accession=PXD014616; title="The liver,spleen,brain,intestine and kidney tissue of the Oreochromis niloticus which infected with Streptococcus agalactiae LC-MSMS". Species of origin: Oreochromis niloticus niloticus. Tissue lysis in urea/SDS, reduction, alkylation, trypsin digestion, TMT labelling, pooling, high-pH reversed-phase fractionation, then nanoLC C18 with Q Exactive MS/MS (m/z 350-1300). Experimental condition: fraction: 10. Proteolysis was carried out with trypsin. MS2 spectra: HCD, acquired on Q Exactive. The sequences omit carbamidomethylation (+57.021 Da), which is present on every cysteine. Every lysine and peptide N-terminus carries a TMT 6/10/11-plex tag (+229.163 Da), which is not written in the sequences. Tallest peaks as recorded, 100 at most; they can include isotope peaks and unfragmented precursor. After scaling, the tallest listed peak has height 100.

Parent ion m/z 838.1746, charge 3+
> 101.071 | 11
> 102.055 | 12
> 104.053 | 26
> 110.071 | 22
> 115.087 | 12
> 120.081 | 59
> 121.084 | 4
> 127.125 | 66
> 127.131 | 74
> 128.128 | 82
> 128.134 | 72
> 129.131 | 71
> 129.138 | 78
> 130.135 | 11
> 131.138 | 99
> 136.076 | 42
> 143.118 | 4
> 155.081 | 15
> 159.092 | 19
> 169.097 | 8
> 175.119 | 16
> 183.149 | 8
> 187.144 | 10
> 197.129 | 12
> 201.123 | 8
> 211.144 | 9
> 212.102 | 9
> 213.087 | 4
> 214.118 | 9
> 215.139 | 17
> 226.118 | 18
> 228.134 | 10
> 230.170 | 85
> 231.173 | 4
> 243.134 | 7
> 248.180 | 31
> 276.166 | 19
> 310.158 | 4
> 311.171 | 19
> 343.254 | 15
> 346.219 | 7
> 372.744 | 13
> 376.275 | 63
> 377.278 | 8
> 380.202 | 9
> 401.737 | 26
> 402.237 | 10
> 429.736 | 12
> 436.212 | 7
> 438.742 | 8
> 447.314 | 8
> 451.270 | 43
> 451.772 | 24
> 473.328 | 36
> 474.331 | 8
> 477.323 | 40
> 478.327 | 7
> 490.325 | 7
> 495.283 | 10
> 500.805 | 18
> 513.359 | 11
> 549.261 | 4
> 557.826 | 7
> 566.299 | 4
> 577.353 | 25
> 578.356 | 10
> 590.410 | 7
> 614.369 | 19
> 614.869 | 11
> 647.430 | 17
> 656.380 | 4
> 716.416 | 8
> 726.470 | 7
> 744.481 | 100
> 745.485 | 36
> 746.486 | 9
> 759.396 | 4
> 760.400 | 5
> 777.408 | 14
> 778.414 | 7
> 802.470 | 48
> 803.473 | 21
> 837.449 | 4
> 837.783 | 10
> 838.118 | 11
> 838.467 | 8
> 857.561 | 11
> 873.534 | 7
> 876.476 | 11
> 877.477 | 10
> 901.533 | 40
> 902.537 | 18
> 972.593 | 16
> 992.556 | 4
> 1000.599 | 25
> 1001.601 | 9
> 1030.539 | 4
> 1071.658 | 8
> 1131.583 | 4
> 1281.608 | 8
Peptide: IFSPQVVNLTLVDLPGITK (99%)
Modified residues: only the fixed ones | Calculated mass: 2511.5082 Da | Precursor error: -2.5 ppm | Bonds covered: 14 of 18 | Source protein: Dynamin-1-like protein (DNM1L, I3JPV6) | Taxon: Oreochromis niloticus | Order not fixed by the main ion series: P4-Q5, N8-L11
Interpreted peaks: y5 744.481, reporter 131.138, intact tag 230.170, reporter 128.128, reporter 129.138, reporter 127.131, reporter 128.134, reporter 129.131, reporter 127.125, y1 376.275, Imm-F 120.081, b5 802.470, y2 477.323, b6 901.533, y5 iso1 745.485, b7 1000.599, b3 577.353, b5 iso1 803.473, b6 iso1 902.537, y4 647.430, y7 972.593, b1 343.254, y5^2 372.744, Imm-Q 101.071, y6 857.561, reporter 130.135, b3 iso1 578.356, y5 iso2 746.486, b7 iso1 1001.601, y1 iso1 377.278, y8 1071.658, a6 873.534, y5-18 726.470, y2 iso1 478.327, y3 590.410, b2 490.325, intact tag iso1 231.173, Imm-F iso1 121.084